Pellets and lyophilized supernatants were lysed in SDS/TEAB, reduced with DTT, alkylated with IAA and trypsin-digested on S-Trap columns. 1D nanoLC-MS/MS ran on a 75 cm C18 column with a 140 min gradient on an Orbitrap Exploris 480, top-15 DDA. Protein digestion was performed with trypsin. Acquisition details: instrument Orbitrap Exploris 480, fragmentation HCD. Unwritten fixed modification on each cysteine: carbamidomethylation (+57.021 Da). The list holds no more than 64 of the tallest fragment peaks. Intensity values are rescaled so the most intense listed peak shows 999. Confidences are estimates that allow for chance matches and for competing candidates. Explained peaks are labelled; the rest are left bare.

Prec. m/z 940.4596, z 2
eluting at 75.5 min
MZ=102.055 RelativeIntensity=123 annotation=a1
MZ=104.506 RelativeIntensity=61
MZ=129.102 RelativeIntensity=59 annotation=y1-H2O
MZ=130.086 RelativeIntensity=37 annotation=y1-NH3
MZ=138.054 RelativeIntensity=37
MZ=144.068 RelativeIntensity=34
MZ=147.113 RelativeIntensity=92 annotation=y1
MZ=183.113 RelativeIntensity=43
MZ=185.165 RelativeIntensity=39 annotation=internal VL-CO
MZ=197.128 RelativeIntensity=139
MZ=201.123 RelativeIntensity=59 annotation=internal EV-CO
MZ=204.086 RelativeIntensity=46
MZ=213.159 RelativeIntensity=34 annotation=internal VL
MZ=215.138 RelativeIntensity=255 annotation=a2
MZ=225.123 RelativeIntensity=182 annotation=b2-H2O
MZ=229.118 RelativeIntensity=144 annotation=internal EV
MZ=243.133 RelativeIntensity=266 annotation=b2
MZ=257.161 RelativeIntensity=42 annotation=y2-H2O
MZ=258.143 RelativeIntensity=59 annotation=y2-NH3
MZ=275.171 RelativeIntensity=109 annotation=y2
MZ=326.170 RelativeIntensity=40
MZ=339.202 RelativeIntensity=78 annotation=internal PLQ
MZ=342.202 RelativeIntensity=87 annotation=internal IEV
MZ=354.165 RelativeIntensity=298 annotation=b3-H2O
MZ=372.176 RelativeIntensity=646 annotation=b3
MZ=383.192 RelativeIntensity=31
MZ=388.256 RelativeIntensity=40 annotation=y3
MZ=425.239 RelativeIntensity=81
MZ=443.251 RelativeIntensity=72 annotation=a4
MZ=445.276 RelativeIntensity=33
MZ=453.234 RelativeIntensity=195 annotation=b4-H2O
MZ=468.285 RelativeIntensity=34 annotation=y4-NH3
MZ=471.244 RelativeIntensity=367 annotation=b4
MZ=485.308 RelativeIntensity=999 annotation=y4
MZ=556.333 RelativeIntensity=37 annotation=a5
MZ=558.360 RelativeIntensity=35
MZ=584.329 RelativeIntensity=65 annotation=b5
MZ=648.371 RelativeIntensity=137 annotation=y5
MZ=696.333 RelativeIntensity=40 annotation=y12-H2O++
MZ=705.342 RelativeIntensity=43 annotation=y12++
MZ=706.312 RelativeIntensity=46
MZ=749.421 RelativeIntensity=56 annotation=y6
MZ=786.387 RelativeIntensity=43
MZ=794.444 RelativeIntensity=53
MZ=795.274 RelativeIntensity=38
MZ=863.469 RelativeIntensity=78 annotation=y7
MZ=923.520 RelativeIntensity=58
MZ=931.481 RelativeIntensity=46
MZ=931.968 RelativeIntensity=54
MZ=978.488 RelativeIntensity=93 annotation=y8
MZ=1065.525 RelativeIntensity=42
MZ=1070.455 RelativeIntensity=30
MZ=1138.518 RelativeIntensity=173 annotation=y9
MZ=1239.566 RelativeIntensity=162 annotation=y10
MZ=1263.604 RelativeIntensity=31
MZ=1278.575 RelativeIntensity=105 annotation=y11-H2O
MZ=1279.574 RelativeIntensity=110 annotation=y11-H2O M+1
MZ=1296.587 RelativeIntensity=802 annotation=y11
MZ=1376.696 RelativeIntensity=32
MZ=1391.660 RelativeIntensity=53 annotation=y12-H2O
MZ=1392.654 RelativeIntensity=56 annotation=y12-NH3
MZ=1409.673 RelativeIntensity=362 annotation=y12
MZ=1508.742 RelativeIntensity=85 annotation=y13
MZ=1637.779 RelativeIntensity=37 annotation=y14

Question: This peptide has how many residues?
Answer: 16 residues.

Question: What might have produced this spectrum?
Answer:
* EIEVLGTCDNTYPLQK	high

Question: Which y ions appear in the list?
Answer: y1, y2, y3, y4, y5, y6, y7, y8, y9, y10, y11, y12, y13 and y14.

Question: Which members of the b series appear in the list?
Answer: b2, b3, b4 and b5.

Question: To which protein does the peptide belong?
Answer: Asparagine--tRNA ligase (asnS, Q8A0Z8, Bacteroides thetaiotaomicron), residues 96 to 111; the same sequence is also encoded elsewhere (other genes: 2).